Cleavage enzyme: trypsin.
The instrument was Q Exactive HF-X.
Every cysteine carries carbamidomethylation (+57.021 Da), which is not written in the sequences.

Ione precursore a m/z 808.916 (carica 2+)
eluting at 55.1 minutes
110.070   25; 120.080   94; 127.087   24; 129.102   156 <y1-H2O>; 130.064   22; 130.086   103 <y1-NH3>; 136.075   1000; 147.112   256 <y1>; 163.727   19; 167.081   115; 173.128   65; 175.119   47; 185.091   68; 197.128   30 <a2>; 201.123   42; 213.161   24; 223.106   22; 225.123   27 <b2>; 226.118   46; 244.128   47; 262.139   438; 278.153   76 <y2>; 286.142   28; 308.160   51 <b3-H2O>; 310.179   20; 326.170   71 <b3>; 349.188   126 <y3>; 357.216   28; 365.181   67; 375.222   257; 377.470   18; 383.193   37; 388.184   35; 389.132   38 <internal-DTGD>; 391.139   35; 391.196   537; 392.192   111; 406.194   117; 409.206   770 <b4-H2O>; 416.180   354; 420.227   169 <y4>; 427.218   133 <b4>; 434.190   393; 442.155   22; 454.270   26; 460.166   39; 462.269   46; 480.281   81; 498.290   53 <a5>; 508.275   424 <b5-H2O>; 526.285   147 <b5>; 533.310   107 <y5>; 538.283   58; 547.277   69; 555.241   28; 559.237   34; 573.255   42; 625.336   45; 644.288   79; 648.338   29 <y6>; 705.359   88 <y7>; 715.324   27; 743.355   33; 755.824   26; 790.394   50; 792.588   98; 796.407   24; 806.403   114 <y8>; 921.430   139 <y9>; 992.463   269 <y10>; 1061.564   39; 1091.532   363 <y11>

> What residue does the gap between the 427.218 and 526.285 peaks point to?
The residue mass of valine (V) is 99.068, which matches the gap of 99.067.

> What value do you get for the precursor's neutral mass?
1615.817 Da; that is (m/z − 1.00728) times 2.

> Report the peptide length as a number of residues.
Length: 16 residues.

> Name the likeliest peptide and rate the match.
[Gln->pyro-Glu]-QLTTVVADTGDIAAMK (99%)

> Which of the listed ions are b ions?
b2, b3, b4 and b5.